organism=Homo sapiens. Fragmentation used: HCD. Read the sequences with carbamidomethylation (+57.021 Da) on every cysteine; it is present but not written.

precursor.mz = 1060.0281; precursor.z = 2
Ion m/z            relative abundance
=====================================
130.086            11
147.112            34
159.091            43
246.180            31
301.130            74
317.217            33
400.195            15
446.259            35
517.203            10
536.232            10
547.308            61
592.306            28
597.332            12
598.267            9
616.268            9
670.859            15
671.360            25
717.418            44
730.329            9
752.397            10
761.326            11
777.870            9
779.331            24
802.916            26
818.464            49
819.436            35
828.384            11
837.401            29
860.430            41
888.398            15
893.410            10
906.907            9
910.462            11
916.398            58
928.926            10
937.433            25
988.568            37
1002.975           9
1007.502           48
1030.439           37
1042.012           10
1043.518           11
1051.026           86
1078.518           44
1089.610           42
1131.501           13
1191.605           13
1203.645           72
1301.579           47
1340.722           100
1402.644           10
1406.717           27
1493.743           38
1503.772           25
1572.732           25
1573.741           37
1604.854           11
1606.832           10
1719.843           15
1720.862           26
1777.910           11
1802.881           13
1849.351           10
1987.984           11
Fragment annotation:
1340.722 → y13
1051.026 → precursor-H2O²⁺
301.130 → b3
1203.645 → y12
547.308 → y5
916.398 → b8
818.464 → y8
1301.579 → b12
717.418 → y7
159.091 → imm W
1089.610 → y11
860.430 → y16²⁺
988.568 → y10
1573.741 → b15 isotope
1030.439 → b9
446.259 → y4
147.112 → y1
317.217 → y3
246.180 → y2
837.401 → b16²⁺
802.916 → y15²⁺
937.433 → b18²⁺
1572.732 → b15
1503.772 → y14
779.331 → b7
670.859 → y13²⁺
888.398 → a8
400.195 → b4
1719.843 → y16
1131.501 → b10
828.384 → b16-H2O²⁺
1987.984 → y18-NH3
1604.854 → y15
761.326 → b7-H2O
130.086 → y1-NH3
928.926 → b18-NH3²⁺
1402.644 → b13
517.203 → int. DTYH
893.410 → b17-NH3²⁺
752.397 → y14²⁺
598.267 → b6-H2O
730.329 → b14²⁺
616.268 → b6
777.870 → b15-H2O²⁺
Match: GGWVDTYHNTGITGITEAVK (confidence 99%)
Modified residues: none; Monoisotopic mass: 2118.0382 Da; Error: +1.6 ppm; Share of listed intensity explained: 77%; Species: Homo sapiens; Observed mass: 2118.042 Da; Stretches of unproven order: G1-W3, G11-I12